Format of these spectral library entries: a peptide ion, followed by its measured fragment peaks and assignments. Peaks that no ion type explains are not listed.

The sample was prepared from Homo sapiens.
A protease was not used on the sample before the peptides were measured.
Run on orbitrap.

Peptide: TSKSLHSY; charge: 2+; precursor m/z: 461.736
74.061[642] a1
84.081[999] imm K-NH3
86.097[218] imm L/I
110.072[564] imm H
136.076[532] imm Y
161.092[735] a2
182.082[516] y1
189.087[434] b2
198.125[74] int(SK-H2O)
216.135[237] int(SK)
225.099[136] int(HS)
251.103[93] y2-H2O
251.150[105] int(LH)
269.114[766] y2
338.183[387] int(SLH)
358.692[66] y6-H2O++
359.182[86] y6-NH3++
388.162[230] y3-H2O
406.174[448] y3
411.211[206] y7++
425.215[160] int(SLHS)
452.733[192] precursor-H2O++
466.279[295] int(KSLH)
499.293[83] b5-H2O
517.295[93] b5
519.254[59] y4
588.278[289] y5-H2O
606.290[579] y5
626.365[350] a6
636.347[73] b6-H2O
654.358[566] b6
716.374[142] y6-H2O
734.386[758] y6
741.384[252] b7
803.402[226] y7-H2O
821.419[205] y7
922.463[509] precursor
ID confidence: confident

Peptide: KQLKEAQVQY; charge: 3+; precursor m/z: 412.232
86.096[254] imm L/I
101.071[253] imm Q
102.055[64] imm E
120.081[49] b2-H2O++
136.076[999] imm Y
182.081[675] y1
200.103[60] int(AQ)
239.150[61] b2-H2O
240.134[117] b2-NH3
242.149[26] int(QL)
292.129[64] y2-H2O
293.114[250] y2-NH3
329.144[28] int(EAQ)
353.216[37] b3-NH3
370.244[142] b3
405.230[99] b7-NH3++
463.277[38] b8++
498.341[30] b4
609.374[66] b5-H2O
698.411[33] b6
808.458[27] b7-H2O
809.451[44] b7-NH3
826.474[105] b7
925.543[40] b8
ID confidence: confident

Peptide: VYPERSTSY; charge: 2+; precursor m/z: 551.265
136.076[537] imm Y
182.081[97] y1
235.144[353] a2
263.138[43] b2
269.114[22] y2
613.290[48] y5
658.312[77] int(PERSTS)
742.333[64] y6
821.367[18] y7-H2O
839.382[999] y7
920.437[23] b8
1002.454[14] y8
1101.520[21] precursor
ID confidence: confident

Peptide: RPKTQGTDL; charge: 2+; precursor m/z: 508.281
74.060[38] imm T
84.045[22] imm Q-NH3
84.081[27] imm K-NH3
86.097[125] imm L/I
101.071[18] imm Q
112.087[20] imm R-NH3
132.102[76] y1
159.076[19] int(GT)
217.082[36] int(TD)
229.117[30] y2-H2O
247.129[147] y2
254.161[127] b2
256.092[27] int(GTD-H2O)
274.104[16] int(GTD)
326.184[17] b6-NH3++
382.256[45] b3
385.220[21] b7++
465.293[31] b4-H2O
483.305[34] b4
583.365[19] a5
611.362[122] b5
668.383[77] b6
741.439[108] a7
751.419[214] b7-H2O
762.393[17] y7
769.425[75] b7
859.456[15] y8
866.449[178] b8-H2O
867.429[101] b8-NH3
884.460[941] b8
1015.554[999] precursor
ID confidence: confident

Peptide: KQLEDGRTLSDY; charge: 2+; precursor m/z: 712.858
101.070[56] imm Q
101.108[62] a1
136.076[77] imm Y
182.082[105] y1
203.066[39] int(SD)
214.155[32] int(QL-CO)
239.151[173] b2-H2O
240.134[218] b2-NH3
242.151[37] int(QL)
257.161[90] b2
297.109[46] y2
352.234[25] b3-H2O
353.220[25] b3-NH3
370.244[53] b3
371.195[11] int(QLE)
384.140[16] y3
597.292[20] b5-NH3
614.314[58] b5
639.800[35] y11-H2O++
811.396[337] y7
827.446[14] b7
926.422[224] y8
1037.452[28] y9-H2O
1041.578[11] b9
1042.591[12] b9 13C
1055.467[332] y9
1150.537[16] y10-H2O
1168.553[999] y10
1243.632[102] b11
1279.585[207] y11-NH3
1296.608[253] y11
1424.703[409] precursor
ID confidence: confident